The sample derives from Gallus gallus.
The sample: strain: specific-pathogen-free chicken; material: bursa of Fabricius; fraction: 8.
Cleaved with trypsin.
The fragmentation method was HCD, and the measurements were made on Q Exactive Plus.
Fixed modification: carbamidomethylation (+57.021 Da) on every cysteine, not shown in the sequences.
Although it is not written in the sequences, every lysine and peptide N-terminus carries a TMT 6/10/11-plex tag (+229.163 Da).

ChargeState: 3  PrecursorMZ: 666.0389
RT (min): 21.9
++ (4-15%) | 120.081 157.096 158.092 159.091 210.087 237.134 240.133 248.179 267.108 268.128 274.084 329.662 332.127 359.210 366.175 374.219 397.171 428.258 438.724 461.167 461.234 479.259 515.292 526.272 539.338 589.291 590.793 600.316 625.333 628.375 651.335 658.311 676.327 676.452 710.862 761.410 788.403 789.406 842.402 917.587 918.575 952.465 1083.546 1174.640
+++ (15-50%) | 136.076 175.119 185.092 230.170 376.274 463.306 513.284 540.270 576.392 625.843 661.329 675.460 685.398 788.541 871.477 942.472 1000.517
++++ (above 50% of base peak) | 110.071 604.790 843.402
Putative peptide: PADSQDVHELVLSK (99%)
PTMs: only the fixed ones | Chemical formula: C82[13C]8H148N20[15N]2O28 | Calculated mass: 1995.1043 Da | Precursor mass error: -4.7 ppm | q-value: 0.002 | Source protein: Structural maintenance of chromosomes flexible hinge domain-containing protein 1 (SMCHD1, A0A8V0X257) | Location: 253-266 | Taxon: Gallus gallus | Observed mass: 1995.095 Da | Residues the ladder does not order: P1-D3, Q5-D6
Matched peaks: {"imm. H": 110.071, "b6": 843.402, "b9++": 604.790, "intact tag": 230.170, "b7": 942.472, "y2": 463.306, "y3": 576.392, "b8++": 540.270, "y4": 675.460, "y5": 788.541, "y1": 376.274, "b3": 513.284, "b10++": 661.329, "y6": 917.587, "internal-HE": 267.108, "internal-VHE": 366.175, "internal-VH": 237.134, "internal-VHEL": 479.259, "b11++": 710.862, "b4": 600.316}